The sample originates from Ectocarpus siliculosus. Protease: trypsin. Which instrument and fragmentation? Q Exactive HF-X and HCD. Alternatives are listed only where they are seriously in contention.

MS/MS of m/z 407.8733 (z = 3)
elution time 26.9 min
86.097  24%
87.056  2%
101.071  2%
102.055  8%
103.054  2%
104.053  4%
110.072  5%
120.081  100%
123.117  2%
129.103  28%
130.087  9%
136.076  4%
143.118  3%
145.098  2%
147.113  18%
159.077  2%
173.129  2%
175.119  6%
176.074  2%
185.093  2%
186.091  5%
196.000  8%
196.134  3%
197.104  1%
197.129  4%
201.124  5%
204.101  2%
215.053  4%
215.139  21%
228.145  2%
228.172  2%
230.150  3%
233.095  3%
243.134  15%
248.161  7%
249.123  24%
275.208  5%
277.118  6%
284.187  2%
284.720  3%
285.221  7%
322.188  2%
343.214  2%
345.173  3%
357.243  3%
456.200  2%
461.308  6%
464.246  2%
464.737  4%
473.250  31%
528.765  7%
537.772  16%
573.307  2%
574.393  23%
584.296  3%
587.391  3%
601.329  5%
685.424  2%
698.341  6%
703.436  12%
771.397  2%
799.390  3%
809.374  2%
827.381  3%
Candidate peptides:
#1 FEMGRPAANTK (99%)
Cleavages seen: 5 of 10
Fragment matches:
86.097  24% (?)
87.056  2% (immonium N)
101.071  2% (?)
102.055  8% (immonium E)
103.054  2% (?)
104.053  4% (immonium M)
110.072  5% (?)
120.081  100% (immonium F)
123.117  2% (?)
129.103  28% (y1-H2O)
130.087  9% (y1-NH3)
136.076  4% (?)
143.118  3% (?)
145.098  2% (?)
147.113  18% (y1)
159.077  2% (?)
173.129  2% (?)
175.119  6% (?)
176.074  2% (?)
185.093  2% (?)
186.091  5% (?)
196.000  8% (?)
196.134  3% (?)
197.104  1% (?)
197.129  4% (?)
201.124  5% (?)
204.101  2% (?)
215.053  4% (?)
215.139  21% (?)
228.145  2% (?)
228.172  2% (?)
230.150  3% (y2-H2O)
233.095  3% (?)
243.134  15% (?)
248.161  7% (y2)
249.123  24% (a2)
275.208  5% (?)
277.118  6% (b2)
284.187  2% (?)
284.720  3% (?)
285.221  7% (?)
322.188  2% (?)
343.214  2% (?)
345.173  3% (y3-NH3)
357.243  3% (?)
456.200  2% (?)
461.308  6% (?)
464.246  2% (y9-H2O(2+))
464.737  4% (y9-NH3(2+))
473.250  31% (y9(2+))
528.765  7% (y10-H2O(2+))
537.772  16% (y10(2+))
573.307  2% (?)
574.393  23% (?)
584.296  3% (?)
587.391  3% (?)
601.329  5% (y6)
685.424  2% (?)
698.341  6% (?)
703.436  12% (?)
771.397  2% (?)
799.390  3% (?)
809.374  2% (?)
827.381  3% (?)